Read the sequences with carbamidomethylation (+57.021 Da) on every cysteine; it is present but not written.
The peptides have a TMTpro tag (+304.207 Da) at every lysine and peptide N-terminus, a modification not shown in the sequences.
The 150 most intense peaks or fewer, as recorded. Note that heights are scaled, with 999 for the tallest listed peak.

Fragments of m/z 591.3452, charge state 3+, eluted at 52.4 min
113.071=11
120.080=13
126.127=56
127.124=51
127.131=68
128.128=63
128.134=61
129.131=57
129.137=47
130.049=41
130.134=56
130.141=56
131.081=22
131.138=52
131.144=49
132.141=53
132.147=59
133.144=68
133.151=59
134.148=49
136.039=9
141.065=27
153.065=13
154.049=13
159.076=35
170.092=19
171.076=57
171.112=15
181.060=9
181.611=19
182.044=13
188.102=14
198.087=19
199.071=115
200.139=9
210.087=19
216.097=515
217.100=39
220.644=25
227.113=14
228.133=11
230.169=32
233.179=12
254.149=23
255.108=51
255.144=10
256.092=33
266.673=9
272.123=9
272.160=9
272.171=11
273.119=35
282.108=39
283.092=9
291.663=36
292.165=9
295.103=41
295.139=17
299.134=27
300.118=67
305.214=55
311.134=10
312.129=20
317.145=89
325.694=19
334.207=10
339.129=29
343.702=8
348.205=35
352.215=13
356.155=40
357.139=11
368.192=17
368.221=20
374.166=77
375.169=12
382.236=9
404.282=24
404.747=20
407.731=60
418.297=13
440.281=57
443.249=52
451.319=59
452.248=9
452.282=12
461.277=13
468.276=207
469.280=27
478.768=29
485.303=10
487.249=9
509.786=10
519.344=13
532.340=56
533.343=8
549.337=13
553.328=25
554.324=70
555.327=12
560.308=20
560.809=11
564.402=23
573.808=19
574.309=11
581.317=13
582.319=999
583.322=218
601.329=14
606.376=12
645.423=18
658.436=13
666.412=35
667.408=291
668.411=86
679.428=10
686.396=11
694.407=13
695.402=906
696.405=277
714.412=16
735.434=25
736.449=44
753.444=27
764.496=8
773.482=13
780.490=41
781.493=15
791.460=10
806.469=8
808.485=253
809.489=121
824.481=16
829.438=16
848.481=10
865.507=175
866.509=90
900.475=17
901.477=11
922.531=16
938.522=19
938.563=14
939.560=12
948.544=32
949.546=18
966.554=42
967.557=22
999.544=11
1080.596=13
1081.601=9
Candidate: VQIQVADLSEIPR
Conf.: probable
Formula: C72[13C]7H135N19[15N]2O24
Explained intensity: 15%
Cleavages seen: 9 of 12
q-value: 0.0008
Protein match: Histone-lysine N-methyltransferase NSD3 (NSD3, Q9BZ95)
Position in protein: 1085-1097
Precursor neutral mass: 1771.014 Da
Residues the ladder does not order: S9-I11, P12-R13
Fragment ions: tag reporter 126.127, tag reporter 127.124, tag reporter 127.131, tag reporter 128.128, tag reporter 128.134, tag reporter 129.131, tag reporter 129.137, tag reporter 130.134, tag reporter 130.141, tag reporter 131.138, tag reporter 131.144, tag reporter 132.141, tag reporter 132.147, tag reporter 133.144, tag reporter 133.151, tag reporter 134.148, y(2)-NH3 255.144, y(2) 272.171, tag ion 305.214, b(1) 404.282, b(2) 532.340, b(2)+i 533.343, y(5) 601.329, b(3) 645.423, y(6) 714.412, b(4) 773.482, y(7) 829.438, y(8) 900.475, y(8)+i 901.477, y(9) 999.544

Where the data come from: The sample was obtained from Homo sapiens. Conditions of this sample: material: Merkel cell carcinoma cells. The proteins had been digested by trypsin. Instrument: Orbitrap Eclipse; fragmentation: HCD.